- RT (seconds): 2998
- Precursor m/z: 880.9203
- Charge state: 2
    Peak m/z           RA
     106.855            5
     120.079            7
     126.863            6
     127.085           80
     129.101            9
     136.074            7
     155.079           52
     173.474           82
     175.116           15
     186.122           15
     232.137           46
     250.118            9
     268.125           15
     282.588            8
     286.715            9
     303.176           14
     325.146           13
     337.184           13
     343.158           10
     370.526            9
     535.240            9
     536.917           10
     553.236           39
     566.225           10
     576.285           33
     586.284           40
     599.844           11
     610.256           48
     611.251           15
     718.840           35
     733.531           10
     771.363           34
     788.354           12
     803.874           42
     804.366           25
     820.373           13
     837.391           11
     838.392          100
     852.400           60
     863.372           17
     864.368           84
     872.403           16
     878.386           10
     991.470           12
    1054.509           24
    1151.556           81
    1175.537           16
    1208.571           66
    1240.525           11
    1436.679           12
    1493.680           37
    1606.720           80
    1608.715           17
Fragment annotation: 175.116 is y1 | 232.137 is y2 | 303.176 is y3 | 586.284 is y6 | 771.363 is y9 | 1054.509 is y12 | 1151.556 is y13 | 576.285 is y13^2 | 1436.679 is y16 | 718.840 is y16^2 | 803.874 is y18^2 | 852.400 is y19^2 | 155.079 is b2 | 268.125 is b3 | 325.146 is b4 | 553.236 is b6 | 610.256 is b7 | 1175.537 is b14 | 250.118 is b3-18 | 127.085 is a2 | 872.403 is parent-17^2
ID: GPP[Oxidation]GPMGPP[Oxidation]GLGGAPGEAGR (moderate)

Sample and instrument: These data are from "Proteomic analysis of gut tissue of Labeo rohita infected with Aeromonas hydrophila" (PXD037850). The biological material was derived from Labeo rohita. Conditions of this sample: material: intestine tissue; treatment: vehicle (PBS injection); time: 48 hours post infection. Protease used: trypsin. Instrument used: Orbitrap Fusion. Fragmentation used: HCD.